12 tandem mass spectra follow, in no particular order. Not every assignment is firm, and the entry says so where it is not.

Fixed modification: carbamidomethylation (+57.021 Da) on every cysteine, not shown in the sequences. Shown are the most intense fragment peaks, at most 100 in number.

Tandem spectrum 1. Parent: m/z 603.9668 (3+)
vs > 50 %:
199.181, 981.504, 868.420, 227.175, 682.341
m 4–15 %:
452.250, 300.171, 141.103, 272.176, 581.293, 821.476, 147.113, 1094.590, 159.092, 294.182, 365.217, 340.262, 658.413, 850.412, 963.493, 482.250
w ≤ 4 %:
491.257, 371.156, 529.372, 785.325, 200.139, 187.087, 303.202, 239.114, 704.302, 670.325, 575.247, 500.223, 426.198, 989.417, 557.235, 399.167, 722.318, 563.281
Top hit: THFNTDCLYELLGVK
Certainty: 85%
Annotated peaks: 147.113 is y1, 303.202 is y3, 529.372 is y5, 658.413 is y6, 821.476 is y7, 1094.590 is y9, 239.114 is b2, 500.223 is b4, 989.417 is b8

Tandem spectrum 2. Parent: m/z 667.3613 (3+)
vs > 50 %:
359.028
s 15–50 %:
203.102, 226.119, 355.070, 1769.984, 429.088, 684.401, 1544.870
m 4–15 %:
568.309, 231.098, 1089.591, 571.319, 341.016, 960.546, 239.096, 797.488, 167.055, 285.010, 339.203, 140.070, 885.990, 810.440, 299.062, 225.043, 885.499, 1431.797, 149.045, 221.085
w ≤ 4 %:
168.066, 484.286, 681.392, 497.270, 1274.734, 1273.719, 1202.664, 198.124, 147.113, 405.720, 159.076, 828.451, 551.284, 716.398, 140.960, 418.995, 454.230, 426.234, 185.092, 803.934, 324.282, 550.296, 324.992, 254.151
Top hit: TEPQLSAAIEYLLSHTVK
Certainty: 99%
Annotated peaks: 147.113 is y1, 484.286 is y4, 571.319 is y5, 684.401 is y6, 797.488 is y7, 960.546 is y8, 1089.591 is y9, 1202.664 is y10, 1273.719 is y11, 1431.797 is y13, 716.398 is y13++, 1544.870 is y14, 1769.984 is y16, 885.499 is y16++, 231.098 is b2, 828.451 is y15-NH3++, 551.284 is b5-H2O, 203.102 is a2, 339.203 is int. PQL, 426.234 is int. PQLS, 497.270 is int. PQLSA, 568.309 is int. PQLSAA

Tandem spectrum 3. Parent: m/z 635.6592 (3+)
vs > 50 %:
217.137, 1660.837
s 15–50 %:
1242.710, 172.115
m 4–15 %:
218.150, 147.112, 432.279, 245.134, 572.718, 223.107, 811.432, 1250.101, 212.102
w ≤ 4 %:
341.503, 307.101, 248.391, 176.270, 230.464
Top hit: MIDSTDPERSILDTIAK
Certainty: 90%
Annotated peaks: 147.112 is y1, 218.150 is y2, 432.279 is y4, 1242.710 is y11, 1660.837 is y15, 245.134 is b2, 217.137 is a2

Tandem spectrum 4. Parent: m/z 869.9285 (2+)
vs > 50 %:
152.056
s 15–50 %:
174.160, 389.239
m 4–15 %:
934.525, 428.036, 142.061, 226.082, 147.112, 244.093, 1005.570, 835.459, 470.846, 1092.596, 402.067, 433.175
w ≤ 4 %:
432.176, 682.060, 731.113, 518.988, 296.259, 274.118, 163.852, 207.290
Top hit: TSNETNSAVFDAIIEK
Certainty: 90%
Annotated peaks: 147.112 is y1, 389.239 is y3, 835.459 is y7, 934.525 is y8, 1005.570 is y9, 1092.596 is y10, 432.176 is b4

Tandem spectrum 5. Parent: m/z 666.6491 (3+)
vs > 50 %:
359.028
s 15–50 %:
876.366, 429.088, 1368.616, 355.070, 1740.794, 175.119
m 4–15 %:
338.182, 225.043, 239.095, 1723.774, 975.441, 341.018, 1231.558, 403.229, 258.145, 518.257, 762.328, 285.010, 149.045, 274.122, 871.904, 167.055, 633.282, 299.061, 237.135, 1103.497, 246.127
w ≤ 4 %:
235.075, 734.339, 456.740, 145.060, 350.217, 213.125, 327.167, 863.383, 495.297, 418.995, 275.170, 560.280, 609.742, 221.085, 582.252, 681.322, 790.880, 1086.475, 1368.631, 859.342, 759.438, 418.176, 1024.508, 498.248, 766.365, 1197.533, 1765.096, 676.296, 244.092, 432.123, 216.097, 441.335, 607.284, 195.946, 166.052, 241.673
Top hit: SGLCIVHQQVNEDDLDR
Certainty: 99%
Annotated peaks: 175.119 is y1, 403.229 is y3, 518.257 is y4, 633.282 is y5, 762.328 is y6, 876.366 is y7, 975.441 is y8, 1103.497 is y9, 1231.558 is y10, 1368.616 is y11, 734.339 is y12++, 790.880 is y13++, 1740.794 is y14, 145.060 is b2, 258.145 is b3, 418.176 is b4, 859.342 is y7-NH3, 1086.475 is y9-NH3, 607.284 is y10-H2O++, 676.296 is y11-NH3++, 1723.774 is y14-NH3, 350.217 is int. IVH

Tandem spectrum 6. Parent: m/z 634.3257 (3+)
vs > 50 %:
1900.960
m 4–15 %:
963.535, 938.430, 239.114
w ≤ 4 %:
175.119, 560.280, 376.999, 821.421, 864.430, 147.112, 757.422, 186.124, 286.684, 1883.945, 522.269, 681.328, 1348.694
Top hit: [-17.0265]-QRDAVQAADYVEQLRR
Certainty: 90%
Annotated peaks: 175.119 is y1, 286.684 is y4++, 963.535 is y7, 1348.694 is y11, 681.328 is b6, 938.430 is b9, 1900.960 is precursor

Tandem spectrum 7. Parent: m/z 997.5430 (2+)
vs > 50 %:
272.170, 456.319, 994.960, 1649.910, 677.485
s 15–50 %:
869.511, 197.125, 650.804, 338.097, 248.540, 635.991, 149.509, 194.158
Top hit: VPAGCWVLIEGIDQPIVK
Certainty: 60%
Annotated peaks: 456.319 is y4, 869.511 is y8, 197.125 is b2

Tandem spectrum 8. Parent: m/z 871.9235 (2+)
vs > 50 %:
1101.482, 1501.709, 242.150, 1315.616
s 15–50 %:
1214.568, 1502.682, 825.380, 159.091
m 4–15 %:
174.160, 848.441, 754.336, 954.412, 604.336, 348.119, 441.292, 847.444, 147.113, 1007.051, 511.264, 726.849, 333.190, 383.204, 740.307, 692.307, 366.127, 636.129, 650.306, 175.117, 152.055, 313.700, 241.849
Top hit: LQWTLFEAETYGER
Certainty: 99%
Annotated peaks: 175.117 is y1, 754.336 is y6, 825.380 is y7, 954.412 is y8, 1101.482 is y9, 1214.568 is y10, 1315.616 is y11, 1501.709 is y12, 242.150 is b2, 511.264 is b4-H2O, 159.091 is immonium W

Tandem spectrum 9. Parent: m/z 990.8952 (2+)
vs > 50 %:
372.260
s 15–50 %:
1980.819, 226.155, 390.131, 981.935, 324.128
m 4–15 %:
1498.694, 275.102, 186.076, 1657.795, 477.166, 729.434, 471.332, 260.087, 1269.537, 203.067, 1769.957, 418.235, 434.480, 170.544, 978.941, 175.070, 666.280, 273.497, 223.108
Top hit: [-17.0265]-QYDSDGDDDEEEEVPKK
Certainty: 90%
Annotated peaks: 372.260 is y3, 471.332 is y4, 275.102 is b2, 390.131 is b3, 477.166 is b4, 260.087 is int. SDG

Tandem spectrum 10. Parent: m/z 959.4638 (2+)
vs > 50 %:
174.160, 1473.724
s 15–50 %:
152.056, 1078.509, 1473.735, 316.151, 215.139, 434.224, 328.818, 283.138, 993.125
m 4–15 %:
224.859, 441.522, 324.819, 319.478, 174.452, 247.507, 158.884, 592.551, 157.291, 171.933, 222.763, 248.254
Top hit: SDLEPANLSGSQWVTADK
Certainty: 60%
Annotated peaks: 434.224 is y4, 1078.509 is y10, 1473.735 is y14, 316.151 is b3, 283.138 is int. PAN

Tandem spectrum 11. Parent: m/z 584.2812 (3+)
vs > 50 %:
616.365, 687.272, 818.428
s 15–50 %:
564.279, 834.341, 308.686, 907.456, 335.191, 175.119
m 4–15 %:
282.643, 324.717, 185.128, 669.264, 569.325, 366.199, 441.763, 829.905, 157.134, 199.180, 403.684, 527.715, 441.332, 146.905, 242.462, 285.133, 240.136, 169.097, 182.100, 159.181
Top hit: DAHDTFFVSDPAISTK
Certainty: 90%
Annotated peaks: 335.191 is y3, 616.365 is y6, 308.686 is y6++, 366.199 is y7++, 818.428 is y8, 687.272 is b6, 834.341 is b7, 669.264 is b6-H2O, 157.134 is int. AI-CO, 169.097 is int. PA, 185.128 is int. AI

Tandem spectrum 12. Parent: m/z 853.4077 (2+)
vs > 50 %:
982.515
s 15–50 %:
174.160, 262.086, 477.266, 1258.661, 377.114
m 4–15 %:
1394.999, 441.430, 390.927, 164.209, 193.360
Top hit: TCDAYISSAFITQTK
Certainty: 90%
Annotated peaks: 477.266 is y4, 982.515 is y9, 1258.661 is y11, 262.086 is b2, 377.114 is b3

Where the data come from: Species: Caenorhabditis elegans. RNA pulldown study to find proteins that read 5-methylcytosine (m5C) and its oxidised derivatives (hm5C, hm5Cm, f5C) in C. elegans. Biotinylated RNA baits carrying modified cytosines in single-strand, double-strand and loop contexts were incubated with whole-worm lysates from gravid adults, with beads-only and unmodified-C baits as controls, in biological triplicate. Enzyme used for proteolysis: trypsin. Source instrument: Q Exactive. Peaks come from MaxQuant's processed lists, in which most multiply charged fragments are given as 1+.